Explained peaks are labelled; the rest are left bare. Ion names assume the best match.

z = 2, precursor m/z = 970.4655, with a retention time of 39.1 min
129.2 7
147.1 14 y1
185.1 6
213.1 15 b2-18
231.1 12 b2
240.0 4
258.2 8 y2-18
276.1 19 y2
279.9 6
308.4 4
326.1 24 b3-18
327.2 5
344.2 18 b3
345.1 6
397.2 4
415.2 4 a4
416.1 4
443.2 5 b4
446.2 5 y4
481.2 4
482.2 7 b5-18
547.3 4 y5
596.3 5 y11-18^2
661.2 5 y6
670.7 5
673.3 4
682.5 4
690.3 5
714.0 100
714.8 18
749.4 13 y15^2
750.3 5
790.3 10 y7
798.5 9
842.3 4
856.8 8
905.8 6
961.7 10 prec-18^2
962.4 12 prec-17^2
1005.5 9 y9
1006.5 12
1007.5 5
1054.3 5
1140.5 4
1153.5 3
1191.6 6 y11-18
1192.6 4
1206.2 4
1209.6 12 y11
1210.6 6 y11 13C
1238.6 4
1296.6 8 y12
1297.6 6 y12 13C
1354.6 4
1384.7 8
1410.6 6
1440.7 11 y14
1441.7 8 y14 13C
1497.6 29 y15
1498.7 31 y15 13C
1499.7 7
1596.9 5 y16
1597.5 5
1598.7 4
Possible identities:
1. ETLVGGSSGFSQENTAVEK [confident]
Mass error: -0.3 ppm
Bond coverage: 13 of 18
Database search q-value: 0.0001
Observed mass: 1938.916 Da

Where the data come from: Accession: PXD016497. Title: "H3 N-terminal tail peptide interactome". The sample material stems from Xenopus laevis. Sample details: material: egg extract; extract: biotinylated H3.3 N-terminal tail peptide pull-down, streptavidin beads. enzyme=trypsin. Peptides were fragmented with HCD and the spectra were recorded on Orbitrap Fusion. Fragments were measured at unit resolution, so match them within 0.5 m/z.